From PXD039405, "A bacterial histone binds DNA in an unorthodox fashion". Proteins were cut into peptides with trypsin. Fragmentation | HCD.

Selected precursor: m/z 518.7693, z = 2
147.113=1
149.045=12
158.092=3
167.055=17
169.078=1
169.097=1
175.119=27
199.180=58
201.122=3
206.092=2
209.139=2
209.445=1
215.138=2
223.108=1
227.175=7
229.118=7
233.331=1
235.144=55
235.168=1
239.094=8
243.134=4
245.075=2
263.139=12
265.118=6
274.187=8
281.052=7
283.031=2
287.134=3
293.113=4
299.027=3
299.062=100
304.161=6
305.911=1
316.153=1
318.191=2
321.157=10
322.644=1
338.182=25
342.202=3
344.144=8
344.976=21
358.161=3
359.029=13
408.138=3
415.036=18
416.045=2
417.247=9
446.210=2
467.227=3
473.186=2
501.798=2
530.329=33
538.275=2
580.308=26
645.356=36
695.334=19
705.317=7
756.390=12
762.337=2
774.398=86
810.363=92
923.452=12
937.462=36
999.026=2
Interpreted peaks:
ion	m/z
y1 +R	175.119
y2 +Y	338.182
y3 +E	467.227
y4 +L	580.308
y5 +D	695.334
y6 +D	810.363
y7 +I	923.452
b2 +LI	227.175
b3 +D	342.202
y1-NH3	158.092
y2-NH3	321.157
a2	199.180
int IDD	344.144
int DLE	358.161
int DDLE	473.186
Rank 1: LIDDLEYR (0.99)
PTMs: none
Theoretical neutral mass: 1035.5237 Da
Precursor error: +0.4 ppm
Share of listed intensity explained: 35%
Species: Bdellovibrio bacteriovorus
Residues whose order the peaks leave open: none
Probably co-isolated: VYEDLLER (2+, m/z 518.77): b2 263.139, y2 304.161, y3 417.247, y4 530.329, y5 645.356, y6 774.398, y7 937.462